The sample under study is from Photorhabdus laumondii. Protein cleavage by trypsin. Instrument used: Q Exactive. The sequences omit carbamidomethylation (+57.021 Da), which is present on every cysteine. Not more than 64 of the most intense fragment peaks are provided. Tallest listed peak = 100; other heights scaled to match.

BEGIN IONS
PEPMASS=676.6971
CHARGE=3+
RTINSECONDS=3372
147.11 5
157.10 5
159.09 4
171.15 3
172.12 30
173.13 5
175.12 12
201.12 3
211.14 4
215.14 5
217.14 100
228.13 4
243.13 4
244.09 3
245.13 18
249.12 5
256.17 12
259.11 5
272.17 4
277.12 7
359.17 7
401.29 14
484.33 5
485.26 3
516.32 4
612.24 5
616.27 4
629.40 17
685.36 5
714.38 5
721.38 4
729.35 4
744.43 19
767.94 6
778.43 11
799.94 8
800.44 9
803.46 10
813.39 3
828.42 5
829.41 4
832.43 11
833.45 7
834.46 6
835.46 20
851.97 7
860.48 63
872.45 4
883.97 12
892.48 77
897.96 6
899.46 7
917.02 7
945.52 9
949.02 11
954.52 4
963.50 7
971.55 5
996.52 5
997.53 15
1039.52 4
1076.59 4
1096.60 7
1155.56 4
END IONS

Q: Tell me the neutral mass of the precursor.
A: By the relation M = (m/z − 1.00728) × 3, M is 2027.069 Da.

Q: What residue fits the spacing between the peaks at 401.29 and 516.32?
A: That is a gap of 115.03, so it matches aspartate (D) (residue mass 115.03).

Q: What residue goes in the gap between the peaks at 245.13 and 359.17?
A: The difference is 114.04, which corresponds to asparagine (N), residue mass 114.04.

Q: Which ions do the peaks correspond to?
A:
ion	m/z
y1 +R	175.12
y3 +LL	401.29
y4 +D	516.32
y5 +L	629.40
y6 +D	744.43
y8 +NL	971.55
y13^2	799.94
y14^2 +A	835.46
y15^2 +N	892.48
y16^2 +I	949.02
b2 +MI	245.13
b3 +N	359.17
y8-NH3	954.52
y13-CH4SO^2	767.94
y14-CH4SO^2	803.46
y15-CH4SO^2	860.48
y15-NH3^2	883.97
y16-CH4SO^2	917.02
b9-H2O	1039.52
a2	217.14
internal PI	211.14
internal IN	228.13
y13^2 13C	800.44

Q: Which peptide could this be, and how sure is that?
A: MINANRPIM[Oxidation]NLDLDLLR (very strong)

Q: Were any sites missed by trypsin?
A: None present.